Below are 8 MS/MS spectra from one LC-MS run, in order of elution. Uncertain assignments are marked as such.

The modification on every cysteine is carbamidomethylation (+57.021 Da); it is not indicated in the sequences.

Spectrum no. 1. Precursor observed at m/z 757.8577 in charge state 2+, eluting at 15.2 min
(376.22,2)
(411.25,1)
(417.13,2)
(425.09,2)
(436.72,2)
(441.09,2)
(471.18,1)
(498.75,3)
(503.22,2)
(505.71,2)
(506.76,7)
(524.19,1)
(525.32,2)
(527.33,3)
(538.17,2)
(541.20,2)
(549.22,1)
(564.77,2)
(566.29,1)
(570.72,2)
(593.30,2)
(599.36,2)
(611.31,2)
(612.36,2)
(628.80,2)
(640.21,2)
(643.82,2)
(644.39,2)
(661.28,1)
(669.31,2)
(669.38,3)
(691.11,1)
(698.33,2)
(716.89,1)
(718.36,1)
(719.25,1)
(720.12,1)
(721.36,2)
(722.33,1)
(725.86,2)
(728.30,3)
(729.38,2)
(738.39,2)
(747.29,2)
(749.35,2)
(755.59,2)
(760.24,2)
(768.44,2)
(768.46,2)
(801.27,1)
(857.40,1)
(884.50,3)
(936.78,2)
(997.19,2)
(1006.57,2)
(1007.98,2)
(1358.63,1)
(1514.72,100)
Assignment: TSAAGDEDVGSPPRR 90%
Chemical formula: C60H99N21O25; Monoisotopic mass: 1513.7121 Da; Matched intensity: 61%; Organism: Caulobacter vibrioides
Explained peaks: y4 525.32, y5 612.36, y6 669.38, y7 768.44, y9^2+ 506.76, b6 503.22, b8 747.29, y3-NH3 411.25, y7-NH3^2+ 376.22, y14-H2O^2+ 698.33, parent-NH3^2+ 749.35, parent 1514.72

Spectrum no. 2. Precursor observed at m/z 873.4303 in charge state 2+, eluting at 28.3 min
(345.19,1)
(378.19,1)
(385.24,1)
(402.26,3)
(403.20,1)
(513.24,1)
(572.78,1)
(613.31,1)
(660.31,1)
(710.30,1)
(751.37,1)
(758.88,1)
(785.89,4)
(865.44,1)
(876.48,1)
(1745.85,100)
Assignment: ASAPGFAEQAAIDDARR 60%; or something unlisted 40%
Explained peaks: y3 402.26, y10^2+ 572.78, y14^2+ 758.88, y15-NH3^2+ 785.89, b6-H2O 513.24, parent 1745.85

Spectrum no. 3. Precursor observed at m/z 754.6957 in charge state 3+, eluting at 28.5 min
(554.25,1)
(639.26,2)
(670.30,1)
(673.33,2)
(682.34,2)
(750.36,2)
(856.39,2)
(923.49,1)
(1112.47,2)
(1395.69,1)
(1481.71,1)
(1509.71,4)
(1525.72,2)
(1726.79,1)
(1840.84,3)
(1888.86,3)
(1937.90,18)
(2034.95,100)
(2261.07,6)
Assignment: GGLPPEDAEKTEDQLKDEYK 90%
Chemical formula: C97H152N24O38; Monoisotopic mass: 2261.0699 Da; Matched intensity: 84%; Organism: Caulobacter vibrioides
Explained peaks: y4 554.25, y5 682.34, y7 923.49, y12 1525.72, y15 1840.84, y16 1937.90, y17 2034.95, b13^2+ 670.30, internal PPEDAE 639.26

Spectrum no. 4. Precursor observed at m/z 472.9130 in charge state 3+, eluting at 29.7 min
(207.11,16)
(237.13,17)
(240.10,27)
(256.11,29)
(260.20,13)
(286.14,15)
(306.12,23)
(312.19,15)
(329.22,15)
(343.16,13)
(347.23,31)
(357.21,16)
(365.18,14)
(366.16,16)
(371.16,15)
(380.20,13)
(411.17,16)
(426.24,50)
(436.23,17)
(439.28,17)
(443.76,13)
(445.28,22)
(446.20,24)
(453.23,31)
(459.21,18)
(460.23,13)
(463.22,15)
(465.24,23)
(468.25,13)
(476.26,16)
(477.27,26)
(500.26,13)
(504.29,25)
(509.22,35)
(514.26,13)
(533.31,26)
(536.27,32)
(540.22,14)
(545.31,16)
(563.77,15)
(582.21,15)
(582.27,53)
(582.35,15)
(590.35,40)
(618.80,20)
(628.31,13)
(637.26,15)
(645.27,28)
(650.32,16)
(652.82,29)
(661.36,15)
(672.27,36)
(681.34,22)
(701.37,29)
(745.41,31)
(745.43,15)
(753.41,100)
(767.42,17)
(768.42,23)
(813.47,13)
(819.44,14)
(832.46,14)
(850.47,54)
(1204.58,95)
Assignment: IVDQGHAYWSIK 90%
Chemical formula: C66H97N17O18; Monoisotopic mass: 1415.7197 Da; Matched intensity: 15%; Organism: Caulobacter vibrioides
Explained peaks: y2 260.20, y3 347.23, y4 533.31, y10 1204.58, b6 650.32, y3-H2O 329.22, y9-H2O^2+ 536.27

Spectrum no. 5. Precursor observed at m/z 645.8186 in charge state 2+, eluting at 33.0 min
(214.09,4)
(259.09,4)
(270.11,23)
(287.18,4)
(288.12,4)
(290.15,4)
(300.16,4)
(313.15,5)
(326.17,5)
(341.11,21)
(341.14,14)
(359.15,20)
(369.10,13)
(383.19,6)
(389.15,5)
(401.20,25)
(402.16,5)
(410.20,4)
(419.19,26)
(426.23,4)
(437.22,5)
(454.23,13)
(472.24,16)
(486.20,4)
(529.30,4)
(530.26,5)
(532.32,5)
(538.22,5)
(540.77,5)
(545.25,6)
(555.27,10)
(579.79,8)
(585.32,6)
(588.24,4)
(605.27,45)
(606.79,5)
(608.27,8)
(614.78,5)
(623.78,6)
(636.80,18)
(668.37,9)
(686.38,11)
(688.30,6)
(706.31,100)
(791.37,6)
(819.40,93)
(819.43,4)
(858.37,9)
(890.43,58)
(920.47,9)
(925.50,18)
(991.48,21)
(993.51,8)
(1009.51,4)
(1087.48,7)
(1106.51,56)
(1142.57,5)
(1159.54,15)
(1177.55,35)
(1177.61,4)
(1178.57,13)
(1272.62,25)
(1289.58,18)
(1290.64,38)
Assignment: IADTALTWEDR 99%
Chemical formula: C56H87N15O20; Monoisotopic mass: 1289.6252 Da; Matched intensity: 68%; Organism: Caulobacter vibrioides
Explained peaks: y2 290.15, y3 419.19, y4 605.27, y5 706.31, y6 819.40, y6^2+ 410.20, y7 890.43, y8 991.48, y9 1106.51, y10 1177.55, b3 300.16, b4 401.20, b5 472.24, b6 585.32, b7 686.38, y3-NH3 402.16, y4-NH3 588.24, y5-H2O 688.30, y9-NH3^2+ 545.25, y10-H2O 1159.54, b4-H2O 383.19, b5-H2O 454.23, b7-H2O 668.37, parent-H2O^2+ 636.80, parent 1290.64, internal ADTA 359.15, internal LTWE 530.26

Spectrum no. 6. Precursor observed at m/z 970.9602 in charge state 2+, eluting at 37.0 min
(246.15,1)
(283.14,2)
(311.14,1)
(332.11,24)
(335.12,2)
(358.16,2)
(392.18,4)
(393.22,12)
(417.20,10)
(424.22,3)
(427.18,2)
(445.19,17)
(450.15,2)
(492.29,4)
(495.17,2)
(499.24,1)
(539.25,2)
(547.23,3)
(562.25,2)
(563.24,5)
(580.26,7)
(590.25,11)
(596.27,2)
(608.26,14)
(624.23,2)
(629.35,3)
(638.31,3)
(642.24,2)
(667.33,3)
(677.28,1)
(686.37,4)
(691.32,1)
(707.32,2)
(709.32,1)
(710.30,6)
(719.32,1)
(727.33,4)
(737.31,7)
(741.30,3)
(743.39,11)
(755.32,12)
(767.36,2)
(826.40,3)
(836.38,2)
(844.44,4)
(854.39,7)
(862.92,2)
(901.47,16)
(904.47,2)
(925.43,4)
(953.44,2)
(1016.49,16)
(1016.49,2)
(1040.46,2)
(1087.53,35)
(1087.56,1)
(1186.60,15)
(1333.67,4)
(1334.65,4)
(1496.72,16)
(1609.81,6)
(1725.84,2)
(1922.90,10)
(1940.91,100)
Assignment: SEDLYFVADGTGGHVFAR 99%
Chemical formula: C87H125N23O28; Monoisotopic mass: 1939.9064 Da; Matched intensity: 86%; Organism: Caulobacter vibrioides
Explained peaks: y2 246.15, y3 393.22, y4 492.29, y5 629.35, y6 686.37, y7 743.39, y8 844.44, y9 901.47, y10 1016.49, y11 1087.53, y12 1186.60, y13 1333.67, y13^2+ 667.33, y14 1496.72, y15 1609.81, y16^2+ 862.92, b3 332.11, b4 445.19, b5 608.26, b6 755.32, b7 854.39, b8 925.43, b9 1040.46, b4-H2O 427.18, b5-H2O 590.25, b6-H2O 737.31, b7-H2O 836.38, a4 417.20, a5 580.26, a6 727.33, a7 826.40, parent 1940.91, internal YF-CO 283.14, internal YF 311.14, internal EDL 358.16, internal DLY 392.18, internal LYF 424.22, internal DLYF 539.25

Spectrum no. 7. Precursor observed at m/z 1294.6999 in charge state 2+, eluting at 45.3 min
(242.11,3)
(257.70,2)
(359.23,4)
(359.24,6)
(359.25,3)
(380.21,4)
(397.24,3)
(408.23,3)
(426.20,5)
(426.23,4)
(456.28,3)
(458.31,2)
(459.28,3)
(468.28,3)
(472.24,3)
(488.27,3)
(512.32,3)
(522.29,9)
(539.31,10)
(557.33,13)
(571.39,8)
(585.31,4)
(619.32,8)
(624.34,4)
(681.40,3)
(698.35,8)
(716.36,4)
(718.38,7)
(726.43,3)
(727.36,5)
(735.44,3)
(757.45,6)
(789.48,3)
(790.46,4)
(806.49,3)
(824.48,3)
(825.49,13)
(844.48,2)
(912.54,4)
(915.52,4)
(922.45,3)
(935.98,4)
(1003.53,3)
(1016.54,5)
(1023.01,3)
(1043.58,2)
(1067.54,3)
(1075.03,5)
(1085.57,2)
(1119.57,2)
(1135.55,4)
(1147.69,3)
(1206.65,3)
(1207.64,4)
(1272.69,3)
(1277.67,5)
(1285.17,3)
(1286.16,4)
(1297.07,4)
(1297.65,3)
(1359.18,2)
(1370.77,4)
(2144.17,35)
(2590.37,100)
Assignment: ILAASTPAVSGDTVVSGFASGELVALR 90%
Chemical formula: C114H190N30O38; Monoisotopic mass: 2587.3857 Da; Matched intensity: 17%; Organism: Caulobacter vibrioides
Explained peaks: y3 359.24, y4 458.31, y5 571.39, y7 757.45, y8 844.48, y9 915.52, y12 1206.65, y21^2+ 1016.54, b5 456.28, b6 557.33, b9 824.48, b6-H2O 539.31, b9-H2O 806.49

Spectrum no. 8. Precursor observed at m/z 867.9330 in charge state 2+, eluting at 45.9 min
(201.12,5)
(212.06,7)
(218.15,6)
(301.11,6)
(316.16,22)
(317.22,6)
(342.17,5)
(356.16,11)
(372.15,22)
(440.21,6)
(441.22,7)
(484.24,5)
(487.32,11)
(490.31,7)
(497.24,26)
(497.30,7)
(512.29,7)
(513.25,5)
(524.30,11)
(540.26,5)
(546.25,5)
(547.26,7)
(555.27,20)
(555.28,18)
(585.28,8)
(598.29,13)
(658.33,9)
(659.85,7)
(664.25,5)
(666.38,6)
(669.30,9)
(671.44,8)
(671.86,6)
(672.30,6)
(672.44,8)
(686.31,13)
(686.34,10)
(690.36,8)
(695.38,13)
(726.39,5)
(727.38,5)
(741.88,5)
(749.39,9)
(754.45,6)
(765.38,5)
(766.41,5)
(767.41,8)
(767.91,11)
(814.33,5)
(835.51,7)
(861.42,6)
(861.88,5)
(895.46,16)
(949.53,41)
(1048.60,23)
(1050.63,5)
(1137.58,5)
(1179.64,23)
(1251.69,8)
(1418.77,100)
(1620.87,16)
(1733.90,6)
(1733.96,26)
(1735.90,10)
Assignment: DNAAPLLAEIETPFAY 90%
Chemical formula: C80H119N17O26; Monoisotopic mass: 1733.8512 Da; Matched intensity: 16%; Organism: Caulobacter vibrioides
Explained peaks: y4 497.24, y5 598.29, b3 301.11, b4 372.15, b7 695.38, b8 766.41, b9 895.46, b11 1137.58, b8-NH3 749.39

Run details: The analysed material came from Caulobacter vibrioides NA1000. Sample details: strain: NA1000; material: whole cells. The enzyme used for digestion was trypsin. Instrument used: timsTOF Pro.